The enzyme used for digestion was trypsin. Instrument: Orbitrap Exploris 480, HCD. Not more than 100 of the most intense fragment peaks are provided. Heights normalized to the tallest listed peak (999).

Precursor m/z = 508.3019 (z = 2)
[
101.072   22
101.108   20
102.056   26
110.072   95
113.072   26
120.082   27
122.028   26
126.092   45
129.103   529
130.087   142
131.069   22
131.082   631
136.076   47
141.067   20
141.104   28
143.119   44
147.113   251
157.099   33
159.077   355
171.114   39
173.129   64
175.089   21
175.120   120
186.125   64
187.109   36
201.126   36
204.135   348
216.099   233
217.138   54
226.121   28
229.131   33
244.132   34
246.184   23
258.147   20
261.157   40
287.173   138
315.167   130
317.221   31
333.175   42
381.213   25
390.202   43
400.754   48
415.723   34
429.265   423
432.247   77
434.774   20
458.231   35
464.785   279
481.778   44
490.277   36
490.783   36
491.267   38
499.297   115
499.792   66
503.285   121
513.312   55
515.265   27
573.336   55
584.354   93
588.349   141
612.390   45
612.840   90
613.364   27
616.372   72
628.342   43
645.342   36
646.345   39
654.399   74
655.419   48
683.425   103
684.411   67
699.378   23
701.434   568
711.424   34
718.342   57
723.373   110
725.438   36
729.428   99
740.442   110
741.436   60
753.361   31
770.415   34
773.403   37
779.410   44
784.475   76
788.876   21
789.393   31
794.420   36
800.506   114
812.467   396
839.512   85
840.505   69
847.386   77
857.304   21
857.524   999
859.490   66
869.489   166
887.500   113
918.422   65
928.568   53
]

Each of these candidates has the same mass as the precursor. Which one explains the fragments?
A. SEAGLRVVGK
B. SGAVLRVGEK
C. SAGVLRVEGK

The answer is C, SAGVLRVEGK. Matching the b and y ions to the spectrum gives 7 for A, 15 for B and 19 for C.

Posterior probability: 0.99
Ion assignments: imm. K at 101.108 | imm. E at 102.056 | y1-H2O+ at 129.103 | y1-NH3+ at 130.087 | a2+ at 131.082 | b2-H2O+ at 141.067 | y1+ at 147.113 | int GV at 157.099 | b2+ at 159.077 | y2-H2O+ at 186.125 | y2-NH3+ at 187.109 | y2+ at 204.135 | b3+ at 216.099 | a4+ at 287.173 | b4+ at 315.167 | y3+ at 333.175 | y7++ at 400.754 | y8++ at 429.265 | y4+ at 432.247 | y9++ at 464.785 | p-H2O++ at 499.297 | p-NH3++ at 499.792 | b6+ at 584.354 | y5+ at 588.349 | b7+ at 683.425 | y6-NH3+ at 684.411 | y6+ at 701.434 | a8+ at 784.475 | y7+ at 800.506 | b8+ at 812.467 | y8-H2O+ at 839.512 | y8-NH3+ at 840.505 | y8+ at 857.524 | b9+ at 869.489 | y9+ at 928.568